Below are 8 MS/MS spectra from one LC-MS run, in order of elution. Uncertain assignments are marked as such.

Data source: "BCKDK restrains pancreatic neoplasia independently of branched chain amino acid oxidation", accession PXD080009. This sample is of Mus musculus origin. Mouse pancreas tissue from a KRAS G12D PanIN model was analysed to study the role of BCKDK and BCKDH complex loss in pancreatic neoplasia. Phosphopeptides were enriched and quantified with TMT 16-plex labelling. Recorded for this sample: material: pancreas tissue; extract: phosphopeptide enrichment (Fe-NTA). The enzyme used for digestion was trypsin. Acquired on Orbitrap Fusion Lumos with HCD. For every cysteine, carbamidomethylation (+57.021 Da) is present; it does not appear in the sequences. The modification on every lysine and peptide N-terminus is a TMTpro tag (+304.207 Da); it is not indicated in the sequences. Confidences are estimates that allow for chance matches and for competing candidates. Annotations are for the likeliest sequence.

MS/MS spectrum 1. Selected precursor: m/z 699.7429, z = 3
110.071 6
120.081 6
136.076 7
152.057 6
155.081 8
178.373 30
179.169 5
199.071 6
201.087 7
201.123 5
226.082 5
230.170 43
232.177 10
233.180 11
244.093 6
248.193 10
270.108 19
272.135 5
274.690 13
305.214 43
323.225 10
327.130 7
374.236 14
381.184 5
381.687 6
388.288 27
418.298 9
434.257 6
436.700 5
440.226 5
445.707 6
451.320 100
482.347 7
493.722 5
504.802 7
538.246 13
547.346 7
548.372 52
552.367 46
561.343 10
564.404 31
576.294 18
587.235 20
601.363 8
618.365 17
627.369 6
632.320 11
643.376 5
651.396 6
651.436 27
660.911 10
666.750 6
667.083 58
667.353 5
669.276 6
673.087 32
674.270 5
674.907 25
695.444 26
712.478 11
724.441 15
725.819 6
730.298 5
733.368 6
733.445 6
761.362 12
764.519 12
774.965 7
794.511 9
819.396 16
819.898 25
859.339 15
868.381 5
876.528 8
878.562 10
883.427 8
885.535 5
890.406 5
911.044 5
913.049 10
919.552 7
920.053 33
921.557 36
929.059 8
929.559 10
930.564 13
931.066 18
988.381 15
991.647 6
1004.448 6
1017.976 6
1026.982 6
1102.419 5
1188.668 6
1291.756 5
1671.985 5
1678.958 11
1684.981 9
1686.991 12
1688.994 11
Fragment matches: {"451.320": "y1 +K", "552.367": "y2 +T", "651.436": "y3 +V", "764.519": "y4 +L", "878.562": "y5 +N", "991.647": "y6 +L", "712.478": "y7 2+ +K", "674.270": "b3 +S(+79.97)SD", "667.353": "b6 2+ +KLN", "576.294": "b3-H3PO4", "504.802": "b4-H3PO4 2+", "561.343": "b5-H3PO4 2+", "618.365": "b6-H3PO4 2+", "674.907": "b7-H3PO4 2+", "724.441": "b8-H3PO4 2+", "774.965": "b9-H3PO4 2+", "667.083": "parent-H3PO4 3+", "305.214": "whole tag"}
Potential peptides: {"S(+79.97)SDKLNLVTK": "90%", "SS(+79.97)DKLNLVTK": "5%"}

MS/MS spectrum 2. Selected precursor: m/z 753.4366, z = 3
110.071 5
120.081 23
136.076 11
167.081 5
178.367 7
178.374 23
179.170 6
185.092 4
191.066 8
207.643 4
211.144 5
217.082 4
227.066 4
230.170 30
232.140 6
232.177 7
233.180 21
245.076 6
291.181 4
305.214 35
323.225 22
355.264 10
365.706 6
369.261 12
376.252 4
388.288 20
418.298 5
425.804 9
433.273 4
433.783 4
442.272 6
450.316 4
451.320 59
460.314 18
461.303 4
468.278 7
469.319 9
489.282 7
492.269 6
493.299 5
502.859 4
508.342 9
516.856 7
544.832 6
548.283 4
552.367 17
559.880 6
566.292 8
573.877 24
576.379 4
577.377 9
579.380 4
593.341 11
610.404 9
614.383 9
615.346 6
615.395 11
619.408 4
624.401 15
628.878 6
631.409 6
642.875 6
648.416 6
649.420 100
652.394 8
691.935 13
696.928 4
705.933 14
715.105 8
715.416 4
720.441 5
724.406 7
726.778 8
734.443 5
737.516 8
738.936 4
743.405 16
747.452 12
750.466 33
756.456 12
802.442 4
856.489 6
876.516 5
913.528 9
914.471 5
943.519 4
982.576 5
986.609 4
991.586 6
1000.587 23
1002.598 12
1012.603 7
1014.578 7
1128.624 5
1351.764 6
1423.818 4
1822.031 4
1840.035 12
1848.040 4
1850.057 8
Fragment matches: {"451.320": "y1 +K", "552.367": "y2 +T", "649.420": "y3 +P", "750.466": "y4 +T", "913.528": "y5 +Y", "1014.578": "y6 +T", "1128.624": "y7 +N", "737.516": "b1 +K", "369.261": "b1 2+", "425.804": "b2 2+ +I", "631.409": "y3-H2O", "1423.818": "y10-H3PO4", "460.314": "b3-H3PO4 2+", "516.856": "b4-H3PO4 2+", "573.877": "b5-H3PO4 2+", "624.401": "b6-H3PO4 2+", "705.933": "b7-H3PO4 2+", "756.456": "b8-H3PO4 2+", "136.076": "immonium Y", "305.214": "whole tag"}
Potential peptides: {"KIS(+79.97)LNTYTPTK": "99%"}

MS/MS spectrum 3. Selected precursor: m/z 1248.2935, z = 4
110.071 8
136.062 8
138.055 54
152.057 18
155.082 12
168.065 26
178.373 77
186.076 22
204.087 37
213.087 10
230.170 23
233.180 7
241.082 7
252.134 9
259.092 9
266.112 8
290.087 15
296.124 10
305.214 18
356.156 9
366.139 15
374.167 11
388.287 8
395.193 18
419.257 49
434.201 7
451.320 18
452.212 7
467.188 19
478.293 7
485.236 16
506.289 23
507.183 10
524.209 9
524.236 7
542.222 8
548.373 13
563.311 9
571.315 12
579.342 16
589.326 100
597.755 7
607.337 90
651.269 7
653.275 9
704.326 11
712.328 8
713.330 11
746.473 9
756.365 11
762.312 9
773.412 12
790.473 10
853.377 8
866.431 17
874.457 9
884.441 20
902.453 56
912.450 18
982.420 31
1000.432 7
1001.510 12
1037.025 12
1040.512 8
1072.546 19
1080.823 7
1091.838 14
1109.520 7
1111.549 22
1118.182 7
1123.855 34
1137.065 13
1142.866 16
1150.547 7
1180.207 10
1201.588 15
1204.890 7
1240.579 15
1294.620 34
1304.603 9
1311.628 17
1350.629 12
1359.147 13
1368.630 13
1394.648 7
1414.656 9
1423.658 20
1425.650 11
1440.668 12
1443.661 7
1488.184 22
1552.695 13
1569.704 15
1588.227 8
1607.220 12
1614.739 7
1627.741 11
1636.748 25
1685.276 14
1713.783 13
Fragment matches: {"485.236": "y4", "756.365": "y6 +RD", "912.450": "y8 +GV", "1040.512": "y9 +Q", "1111.549": "y10 +A", "1240.579": "y11 +E", "1311.628": "y12 +A", "1440.668": "y13 +E", "1569.704": "y14 +E", "1001.510": "y15 2+ +K", "1037.025": "y16 2+ +A", "1072.546": "y17 2+ +A", "1137.065": "y18 2+ +E", "1201.588": "y19 2+ +E", "1294.620": "y21 2+ +GE", "1359.147": "y22 2+ +E", "1423.658": "y23 2+ +E", "1488.184": "y24 2+ +E", "1552.695": "y25 2+ +E", "1588.227": "y26 2+ +A", "1636.748": "y27 2+ +P", "1685.276": "y28 2+ +P", "1123.855": "y28 3+", "1713.783": "y29 2+ +G", "1142.866": "y29 3+", "419.257": "b1 +N", "506.289": "b2 +S", "607.337": "b3 +T", "1000.432": "b6 +PS(+79.97)E", "712.328": "y13-NH3 2+", "1350.629": "y22-NH3 2+", "1414.656": "y23-H2O 2+", "1627.741": "y27-H2O 2+", "589.326": "b3-H2O", "773.412": "b5-H3PO4", "853.377": "b5-H2O", "902.453": "b6-H3PO4", "982.420": "b6-H2O", "478.293": "a2", "579.342": "a3", "155.082": "GP internal", "213.087": "PD internal", "241.082": "EE-H2O internal", "252.134": "GPP internal", "259.092": "EE internal", "395.193": "PPAE internal", "524.236": "PPAEE internal", "653.275": "PPAEEE internal", "110.071": "immonium H", "305.214": "whole tag"}
Potential peptides: {"NSTPS(+79.97)EPDS(+79.97)GQGPPAEEEEGEEEAAKEEAEAQGVRDHESL": "75%", "NST(+79.97)PSEPDS(+79.97)GQGPPAEEEEGEEEAAKEEAEAQGVRDHESL": "20%"}

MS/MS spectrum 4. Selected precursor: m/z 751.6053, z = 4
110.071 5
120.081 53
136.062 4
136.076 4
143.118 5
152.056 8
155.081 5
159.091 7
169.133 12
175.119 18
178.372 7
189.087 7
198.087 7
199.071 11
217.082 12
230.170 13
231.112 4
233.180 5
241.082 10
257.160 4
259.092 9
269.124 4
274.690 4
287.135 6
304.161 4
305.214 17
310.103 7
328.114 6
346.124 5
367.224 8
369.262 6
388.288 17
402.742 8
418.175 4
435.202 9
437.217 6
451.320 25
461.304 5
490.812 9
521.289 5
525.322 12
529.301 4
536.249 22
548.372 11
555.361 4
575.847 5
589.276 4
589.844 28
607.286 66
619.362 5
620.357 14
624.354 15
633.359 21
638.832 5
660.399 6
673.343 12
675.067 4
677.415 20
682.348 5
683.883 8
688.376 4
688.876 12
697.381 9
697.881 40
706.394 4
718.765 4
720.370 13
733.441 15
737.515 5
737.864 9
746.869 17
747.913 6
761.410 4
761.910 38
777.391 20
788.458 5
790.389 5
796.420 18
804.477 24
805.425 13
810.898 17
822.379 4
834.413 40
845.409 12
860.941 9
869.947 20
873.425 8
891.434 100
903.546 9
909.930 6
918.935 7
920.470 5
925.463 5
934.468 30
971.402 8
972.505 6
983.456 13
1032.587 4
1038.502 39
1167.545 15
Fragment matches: {"175.119": "y1 +R", "304.161": "y2 +E", "435.202": "y3 +M", "536.249": "y4 +T", "607.286": "y5 +A", "720.370": "y6 +I", "777.391": "y7 +G", "834.413": "y8 +G", "891.434": "y9 +G", "1038.502": "y10 +F", "1167.545": "y11 +E", "737.515": "b1 +K", "369.262": "b1 2+", "490.812": "b3 2+ +GW", "638.832": "b5 2+ +S(+79.97)E", "682.348": "b6 2+ +S", "746.869": "b7 2+ +E", "810.898": "b8 2+ +Q", "918.935": "b10 2+ +SE", "983.456": "b11 2+ +E", "287.135": "y2-NH3", "418.175": "y3-NH3", "589.276": "y5-H2O", "873.425": "y9-H2O", "437.217": "y9-H2O 2+", "525.322": "b4-H3PO4 2+", "589.844": "b5-H3PO4 2+", "633.359": "b6-H3PO4 2+", "673.343": "b6-H2O 2+", "697.881": "b7-H3PO4 2+", "737.864": "b7-H2O 2+", "761.910": "b8-H3PO4 2+", "805.425": "b9-H3PO4 2+", "845.409": "b9-H2O 2+", "869.947": "b10-H3PO4 2+", "909.930": "b10-H2O 2+", "934.468": "b11-H3PO4 2+", "189.087": "ES-CO internal", "199.071": "ES-H2O internal", "217.082": "ES internal", "241.082": "EE-H2O internal", "259.092": "EE internal", "328.114": "ESE-H2O internal", "346.124": "ESE internal", "120.081": "immonium F", "159.091": "immonium W", "305.214": "whole tag"}
Potential peptides: {"KGWS(+79.97)ESEQSEEFGGGIATMER": "99%"}

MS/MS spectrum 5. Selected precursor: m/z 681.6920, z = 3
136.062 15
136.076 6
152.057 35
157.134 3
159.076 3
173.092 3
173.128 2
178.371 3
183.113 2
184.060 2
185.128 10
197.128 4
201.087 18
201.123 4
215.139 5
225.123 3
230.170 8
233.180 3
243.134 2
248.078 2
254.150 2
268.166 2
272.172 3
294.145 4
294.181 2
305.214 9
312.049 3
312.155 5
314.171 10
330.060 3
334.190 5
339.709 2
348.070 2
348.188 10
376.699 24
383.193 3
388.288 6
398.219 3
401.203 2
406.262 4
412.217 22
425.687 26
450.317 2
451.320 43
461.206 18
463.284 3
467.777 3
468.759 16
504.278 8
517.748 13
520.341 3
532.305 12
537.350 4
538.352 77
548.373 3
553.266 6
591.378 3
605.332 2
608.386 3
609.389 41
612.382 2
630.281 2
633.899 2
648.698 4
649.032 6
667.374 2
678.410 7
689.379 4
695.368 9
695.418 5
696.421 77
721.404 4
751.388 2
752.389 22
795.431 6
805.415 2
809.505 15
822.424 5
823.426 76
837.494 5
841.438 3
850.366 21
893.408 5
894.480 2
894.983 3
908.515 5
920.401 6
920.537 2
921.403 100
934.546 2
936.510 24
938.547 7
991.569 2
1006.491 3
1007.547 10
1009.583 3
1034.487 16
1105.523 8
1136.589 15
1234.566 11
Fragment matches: {"451.320": "y1 +K", "538.352": "y2 +S", "609.389": "y3 +A", "696.421": "y4 +S", "809.505": "y5 +I", "938.547": "y6 +E", "1009.583": "y7 +A", "406.262": "b1 +T", "463.284": "b2 +G", "630.281": "b3 +S(+79.97)", "850.366": "b5 +YG", "921.403": "b6 +A", "1034.487": "b7 +L", "1105.523": "b8 +A", "1234.566": "b9 +E", "520.341": "y2-H2O", "591.378": "y3-H2O", "678.410": "y4-H2O", "339.709": "y4-H2O 2+", "920.537": "y6-H2O", "991.569": "y7-H2O", "532.305": "b3-H3PO4", "695.368": "b4-H3PO4", "752.389": "b5-H3PO4", "823.426": "b6-H3PO4", "936.510": "b7-H3PO4", "1007.547": "b8-H3PO4", "1136.589": "b9-H3PO4", "893.408": "a6", "1006.491": "a7", "649.032": "parent-H3PO4 3+", "157.134": "AL-CO internal", "159.076": "SA internal", "173.092": "AE-CO internal", "173.128": "IS-CO internal", "183.113": "IS-H2O internal", "185.128": "AL internal", "201.087": "AE internal", "201.123": "IS internal", "215.139": "EI-CO internal", "225.123": "EI-H2O internal", "243.134": "EI internal", "314.171": "LAE internal", "401.203": "AEIS internal", "136.076": "immonium Y", "305.214": "whole tag"}
Potential peptides: {"TGS(+79.97)YGALAEISASK": "99%"}

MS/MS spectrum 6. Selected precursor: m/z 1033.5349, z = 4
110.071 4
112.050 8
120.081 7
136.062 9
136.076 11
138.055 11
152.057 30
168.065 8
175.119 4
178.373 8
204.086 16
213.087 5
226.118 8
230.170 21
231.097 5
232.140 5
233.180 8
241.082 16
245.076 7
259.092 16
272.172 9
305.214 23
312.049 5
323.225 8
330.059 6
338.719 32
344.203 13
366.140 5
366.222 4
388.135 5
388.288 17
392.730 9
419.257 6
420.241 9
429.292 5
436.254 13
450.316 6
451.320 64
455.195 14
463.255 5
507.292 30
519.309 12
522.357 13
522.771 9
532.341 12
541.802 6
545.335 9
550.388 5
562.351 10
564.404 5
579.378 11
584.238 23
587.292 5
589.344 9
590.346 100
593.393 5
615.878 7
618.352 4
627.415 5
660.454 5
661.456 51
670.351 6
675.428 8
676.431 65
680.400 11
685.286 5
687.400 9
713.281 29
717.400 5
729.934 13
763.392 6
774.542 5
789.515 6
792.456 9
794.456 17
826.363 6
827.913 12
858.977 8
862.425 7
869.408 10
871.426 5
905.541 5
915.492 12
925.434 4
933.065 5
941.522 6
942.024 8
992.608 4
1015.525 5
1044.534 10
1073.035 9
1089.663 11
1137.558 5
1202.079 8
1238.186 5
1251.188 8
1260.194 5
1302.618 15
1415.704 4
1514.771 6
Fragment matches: {"451.320": "y1 +K", "564.404": "y2 +I", "661.456": "y3 +P", "774.542": "y4 +L", "933.065": "y11 2+", "420.241": "b1 +D", "519.309": "b2 +V", "590.346": "b3 +A", "687.400": "b4 +P", "915.492": "b6 +PM", "1044.534": "b7 +E", "1302.618": "b9 +EE", "1415.704": "b10 +I", "1514.771": "b11 +V", "429.292": "y5-H2O 2+", "1260.194": "y18-H3PO4 2+", "562.351": "a3", "388.135": "EEE internal", "455.195": "PPME internal", "584.238": "PPMEE internal", "713.281": "PPMEEE internal", "305.214": "whole tag"}
Potential peptides: {"DVAPPMEEEIVPGNDTTS(+79.97)PKETETTLPIK": "75%", "DVAPPMEEEIVPGNDT(+79.97)TSPKETETTLPIK": "10%", "DVAPPMEEEIVPGNDTT(+79.97)SPKETETTLPIK": "10%"}

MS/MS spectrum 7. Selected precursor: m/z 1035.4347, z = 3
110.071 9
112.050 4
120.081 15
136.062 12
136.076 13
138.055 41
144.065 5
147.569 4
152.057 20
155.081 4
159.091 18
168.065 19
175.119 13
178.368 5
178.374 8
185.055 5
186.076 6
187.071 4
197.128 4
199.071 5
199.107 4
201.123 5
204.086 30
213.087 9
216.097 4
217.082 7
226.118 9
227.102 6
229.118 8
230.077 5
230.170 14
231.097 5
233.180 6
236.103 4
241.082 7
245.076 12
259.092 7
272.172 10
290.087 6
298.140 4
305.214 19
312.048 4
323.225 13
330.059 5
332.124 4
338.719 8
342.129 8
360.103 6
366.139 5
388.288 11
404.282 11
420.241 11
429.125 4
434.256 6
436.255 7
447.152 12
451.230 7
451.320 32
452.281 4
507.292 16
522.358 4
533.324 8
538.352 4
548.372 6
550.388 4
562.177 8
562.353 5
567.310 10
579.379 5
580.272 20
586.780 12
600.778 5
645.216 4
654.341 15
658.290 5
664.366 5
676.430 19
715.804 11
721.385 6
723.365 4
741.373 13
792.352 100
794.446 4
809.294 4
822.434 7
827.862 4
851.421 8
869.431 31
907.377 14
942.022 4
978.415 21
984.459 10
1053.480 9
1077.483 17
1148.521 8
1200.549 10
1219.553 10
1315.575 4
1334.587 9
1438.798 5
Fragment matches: {"175.119": "y1 +R", "451.230": "y3 +FE", "226.118": "y3 2+", "580.272": "y4 +E", "792.352": "y6 +PD", "907.377": "y7 +D", "978.415": "y8 +A", "1077.483": "y9 +V", "1148.521": "y10 +A", "1219.553": "y11 +A", "1334.587": "y12 +D", "420.241": "b1 +D", "567.310": "b2 +F", "654.341": "b3 +S", "741.373": "b4 +S", "869.431": "b5 +Q", "984.459": "b6 +D", "723.365": "b4-H2O", "851.421": "b5-H2O", "1053.480": "b7-H3PO4", "1200.549": "b8-H3PO4", "1315.575": "b9-H3PO4", "342.129": "PDE internal", "360.103": "DDE internal", "120.081": "immonium F", "305.214": "whole tag"}
Potential peptides: {"DFSSQDS(+79.97)FDDELDAAVADPDEFER": "99%"}

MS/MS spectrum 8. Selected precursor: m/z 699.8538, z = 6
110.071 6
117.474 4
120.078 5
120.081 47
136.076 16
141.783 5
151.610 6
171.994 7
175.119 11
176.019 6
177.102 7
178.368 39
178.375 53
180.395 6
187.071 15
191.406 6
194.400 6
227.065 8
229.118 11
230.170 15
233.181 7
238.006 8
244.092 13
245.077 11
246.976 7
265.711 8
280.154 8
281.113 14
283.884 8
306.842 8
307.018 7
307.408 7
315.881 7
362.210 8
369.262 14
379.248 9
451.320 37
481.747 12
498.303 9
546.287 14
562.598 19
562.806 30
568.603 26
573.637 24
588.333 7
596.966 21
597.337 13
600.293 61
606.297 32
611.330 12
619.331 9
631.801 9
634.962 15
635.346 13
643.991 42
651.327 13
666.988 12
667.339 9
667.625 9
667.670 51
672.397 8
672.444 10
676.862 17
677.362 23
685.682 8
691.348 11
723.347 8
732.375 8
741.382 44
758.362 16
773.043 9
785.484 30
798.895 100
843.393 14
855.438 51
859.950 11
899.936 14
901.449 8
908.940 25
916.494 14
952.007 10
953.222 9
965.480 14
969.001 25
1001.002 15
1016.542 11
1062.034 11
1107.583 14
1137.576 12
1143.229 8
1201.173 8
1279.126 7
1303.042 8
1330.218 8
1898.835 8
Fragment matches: {"175.119": "y1 +R", "546.287": "y4 +ELE", "758.362": "y6 +PD", "562.806": "y9 2+ +PLR", "676.862": "y11 2+ +VE", "741.382": "y12 2+ +E", "798.895": "y13 2+ +D", "855.438": "y14 2+ +L", "969.001": "y17 2+ +GGL", "1062.034": "y19 2+ +GE", "568.603": "b12 3+", "908.940": "b13 2+ +L", "606.297": "b13 3+", "965.480": "b14 2+ +L", "643.991": "b14 3+", "1001.002": "b15 2+ +A", "667.670": "b15 3+", "691.348": "b16 3+ +A", "1107.583": "y9-NH3", "732.375": "y12-H2O 2+", "481.747": "b6-H3PO4 2+", "843.393": "b12-H2O 2+", "859.950": "b13-H3PO4 2+", "899.936": "b13-H2O 2+", "916.494": "b14-H3PO4 2+", "952.007": "b15-H3PO4 2+", "1137.576": "b20-H3PO4 2+", "187.071": "DA internal", "227.065": "ED-H2O internal", "229.118": "DL internal", "244.092": "GEG internal", "245.077": "ED internal", "677.362": "y11 2+ isotope"}
Potential peptides: {"RTS(+79.97)SEDLRDATSLLAAGEGGLLDEVEPLRPDELER": "35%", "RTSS(+79.97)EDLRDATSLLAAGEGGLLDEVEPLRPDELER": "35%", "RT(+79.97)SSEDLRDATSLLAAGEGGLLDEVEPLRPDELER": "15%"}